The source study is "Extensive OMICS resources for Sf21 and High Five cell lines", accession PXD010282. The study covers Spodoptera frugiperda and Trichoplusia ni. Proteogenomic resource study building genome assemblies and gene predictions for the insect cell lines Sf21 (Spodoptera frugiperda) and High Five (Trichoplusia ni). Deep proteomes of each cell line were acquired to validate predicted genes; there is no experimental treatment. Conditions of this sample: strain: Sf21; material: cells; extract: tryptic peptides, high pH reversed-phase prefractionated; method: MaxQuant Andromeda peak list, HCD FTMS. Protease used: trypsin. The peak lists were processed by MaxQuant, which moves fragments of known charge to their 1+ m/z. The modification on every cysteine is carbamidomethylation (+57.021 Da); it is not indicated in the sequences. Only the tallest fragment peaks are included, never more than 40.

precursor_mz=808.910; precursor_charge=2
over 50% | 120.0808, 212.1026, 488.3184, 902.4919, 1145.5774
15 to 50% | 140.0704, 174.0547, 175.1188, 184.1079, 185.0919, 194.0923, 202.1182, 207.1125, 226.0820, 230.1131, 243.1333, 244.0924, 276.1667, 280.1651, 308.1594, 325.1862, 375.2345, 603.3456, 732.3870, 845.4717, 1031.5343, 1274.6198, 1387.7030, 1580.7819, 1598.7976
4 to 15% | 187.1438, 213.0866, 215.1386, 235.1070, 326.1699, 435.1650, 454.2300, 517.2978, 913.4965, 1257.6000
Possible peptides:
  QTLENEGLEDLVTR | 99%
Calculated mass: 1615.8053 Da | Intensity explained: 67% | Precursor neutral mass: 1615.805 Da | Residues the ladder does not order: Q1-T2
Identified fragments: 902.4919 is y8, 488.3184 is y4, 1145.5774 is y10, 212.1026 is b2-H2O, 175.1188 is y1, 1274.6198 is y11, 230.1131 is b2, 732.3870 is y6, 1387.7030 is y12, 1031.5343 is y9, 276.1667 is y2, 603.3456 is y5, 243.1333 is LE internal, 325.1862 is b3-H2O, 375.2345 is y3, 244.0924 is EN internal, 202.1182 is a2, 845.4717 is y7, 226.0820 is EN-H2O internal, 326.1699 is b3-NH3, 213.0866 is b2-NH3, 215.1386 is TL internal, 454.2300 is b4-H2O, 1257.6000 is y11-NH3, 187.1438 is TL-CO internal